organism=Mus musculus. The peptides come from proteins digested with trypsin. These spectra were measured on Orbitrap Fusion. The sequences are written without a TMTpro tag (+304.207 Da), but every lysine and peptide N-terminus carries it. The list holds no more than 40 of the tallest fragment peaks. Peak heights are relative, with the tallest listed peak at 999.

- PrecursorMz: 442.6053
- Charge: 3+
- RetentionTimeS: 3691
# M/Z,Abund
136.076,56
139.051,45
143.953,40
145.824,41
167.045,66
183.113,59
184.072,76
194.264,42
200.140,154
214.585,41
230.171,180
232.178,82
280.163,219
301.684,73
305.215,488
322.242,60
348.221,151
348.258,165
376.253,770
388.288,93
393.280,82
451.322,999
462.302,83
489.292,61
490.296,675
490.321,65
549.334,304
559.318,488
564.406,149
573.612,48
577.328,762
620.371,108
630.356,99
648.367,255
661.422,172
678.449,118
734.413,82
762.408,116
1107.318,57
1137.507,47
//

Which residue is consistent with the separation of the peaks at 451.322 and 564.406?
The step is 113.084; leucine or isoleucine (L/I) has residue mass 113.084 and matches it.

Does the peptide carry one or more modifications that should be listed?
Modifications to report: none.

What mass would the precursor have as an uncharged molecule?
Mass (neutral) 1324.794 Da, computed as (m/z − 1.00728) × 3.

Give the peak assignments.
- 451.322: y1 +K
- 564.406: y2 +L
- 678.449: y3 +N
- 376.253: b1 +A
- 490.296: b2 +N
- 577.328: b3 +S
- 648.367: b4 +A
- 762.408: b5 +N
- 661.422: y3-NH3
- 559.318: b3-H2O
- 630.356: b4-H2O
- 348.258: a1
- 462.302: a2
- 549.334: a3
- 620.371: a4
- 734.413: a5
- 305.215: intact tag

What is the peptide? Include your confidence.
ANSANLK
Estimated confidence: near certain, 99%

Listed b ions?
b1, b2, b3, b4 and b5.

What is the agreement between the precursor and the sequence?
The calculated value is m/z 442.6059, and the resulting error is -1.4 ppm.

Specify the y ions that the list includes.
y1, y2 and y3.